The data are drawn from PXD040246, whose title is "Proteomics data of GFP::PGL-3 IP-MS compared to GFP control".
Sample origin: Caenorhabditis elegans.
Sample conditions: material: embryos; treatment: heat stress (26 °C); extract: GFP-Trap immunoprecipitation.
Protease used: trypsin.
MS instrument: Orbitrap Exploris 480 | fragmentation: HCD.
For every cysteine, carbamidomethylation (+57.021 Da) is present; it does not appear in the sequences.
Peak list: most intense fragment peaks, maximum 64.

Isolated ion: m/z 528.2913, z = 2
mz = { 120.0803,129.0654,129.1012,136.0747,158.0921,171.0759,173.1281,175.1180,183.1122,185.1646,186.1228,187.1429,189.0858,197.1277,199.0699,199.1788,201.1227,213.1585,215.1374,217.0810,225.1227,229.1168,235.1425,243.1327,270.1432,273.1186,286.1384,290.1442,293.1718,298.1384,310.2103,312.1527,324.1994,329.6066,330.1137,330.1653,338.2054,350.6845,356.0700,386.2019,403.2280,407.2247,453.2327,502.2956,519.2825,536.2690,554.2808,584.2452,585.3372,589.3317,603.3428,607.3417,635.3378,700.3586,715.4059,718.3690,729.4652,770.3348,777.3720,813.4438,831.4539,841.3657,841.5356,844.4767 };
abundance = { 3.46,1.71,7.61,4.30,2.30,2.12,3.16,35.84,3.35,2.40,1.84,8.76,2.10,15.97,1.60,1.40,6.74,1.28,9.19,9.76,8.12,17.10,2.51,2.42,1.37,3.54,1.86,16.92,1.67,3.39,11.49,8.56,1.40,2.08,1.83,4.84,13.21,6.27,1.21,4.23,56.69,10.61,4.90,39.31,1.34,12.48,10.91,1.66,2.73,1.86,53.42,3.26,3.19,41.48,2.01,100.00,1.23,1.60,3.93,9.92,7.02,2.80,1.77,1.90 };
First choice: (pyro)-ELIDTVLDR
Confidence: 0.75
Precursor neutral mass: 1054.568 Da
Marked peaks:
| m/z | ion |
|---|---|
| 158.09 | y1-NH3 |
| 173.13 | internal-TV-CO |
| 175.12 | y1 |
| 183.11 | internal-TV-H2O |
| 185.16 | internal-VL-CO |
| 189.09 | internal-DT-CO |
| 197.13 | a2 |
| 199.07 | internal-DT-H2O |
| 201.12 | internal-TV |
| 213.16 | internal-VL |
| 217.08 | internal-DT |
| 225.12 | b2 |
| 229.12 | internal-ID |
| 273.12 | y2-NH3 |
| 290.14 | y2 |
| 293.17 | y5-H2O++ |
| 310.21 | a3 |
| 312.15 | internal-IDT-H2O |
| 330.17 | internal-IDT |
| 338.21 | b3 |
| 350.68 | y6-H2O++ |
| 386.20 | y3-NH3 |
| 403.23 | y3 |
| 407.22 | y7-H2O++ |
| 453.23 | b4 |
| 502.30 | y4 |
| 519.28 | precursor-H2O++ |
| 536.27 | b5-H2O |
| 554.28 | b5 |
| 585.34 | y5-H2O |
| 603.34 | y5 |
| 635.34 | b6-H2O |
| 700.36 | y6-H2O |
| 718.37 | y6 |
| 813.44 | y7-H2O |
| 831.45 | y7 |